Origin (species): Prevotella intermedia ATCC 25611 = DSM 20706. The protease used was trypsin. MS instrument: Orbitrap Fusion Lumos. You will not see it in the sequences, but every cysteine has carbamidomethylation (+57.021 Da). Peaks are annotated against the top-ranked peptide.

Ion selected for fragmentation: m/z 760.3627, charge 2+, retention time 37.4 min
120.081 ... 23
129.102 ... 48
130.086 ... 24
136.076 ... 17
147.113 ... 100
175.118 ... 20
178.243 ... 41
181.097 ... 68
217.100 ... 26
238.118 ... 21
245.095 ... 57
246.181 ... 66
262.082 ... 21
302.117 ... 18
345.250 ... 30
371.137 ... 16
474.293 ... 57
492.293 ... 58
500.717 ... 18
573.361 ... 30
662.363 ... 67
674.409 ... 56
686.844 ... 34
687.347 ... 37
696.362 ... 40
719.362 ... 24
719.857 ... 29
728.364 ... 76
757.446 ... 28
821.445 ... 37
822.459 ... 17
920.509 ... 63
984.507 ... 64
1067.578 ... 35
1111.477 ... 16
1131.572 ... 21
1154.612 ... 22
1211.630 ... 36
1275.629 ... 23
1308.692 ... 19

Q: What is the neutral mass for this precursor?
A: First m/z − 1.00728, then × 2: 1518.711 Da.

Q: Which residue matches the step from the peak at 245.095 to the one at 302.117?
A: The gap amounts to 57.022; the matching residue is glycine (G) at residue mass 57.021.

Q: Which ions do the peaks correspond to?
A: y(1) 147.113, y(2) 246.181, y(3) 345.250, y(4) 474.293, y(5) 573.361, y(6) 674.409, y(7) 821.445, y(8) 984.507, y(9) 1131.572, y(11) 1275.629, y(12)^2 686.844, b(2) 245.095, b(3) 302.117, y(1)-H2O 129.102, y(1)-NH3 130.086, y(7)-CH4SO 757.446, y(8)-CH4SO 920.509, y(9)-CH4SO 1067.578, y(10)-CH4SO 1154.612, y(11)-CH4SO 1211.630, y(12)-CH4SO 1308.692, b(2)-CH4SO 181.097, b(3)-CH4SO 238.118, b(4)-H2O 371.137, b(10)-CH4SO 1111.477, a(2) 217.100, parent-CH4SO^2 728.364, immonium F 120.081, immonium Y 136.076, y(12)^2+i 687.347

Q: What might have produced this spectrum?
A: M[+15.9949]PGSFYM[+15.9949]TVEVVK
Estimated confidence: 99%

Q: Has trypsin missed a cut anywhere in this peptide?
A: The peptide contains none.

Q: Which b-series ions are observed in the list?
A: b2 and b3.

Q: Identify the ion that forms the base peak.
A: m/z 147.113 is identified as y(1), representing the last residue (K), charge 1+.

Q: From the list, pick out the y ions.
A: y1, y2, y3, y4, y5, y6, y7, y8, y9, y11 and y12.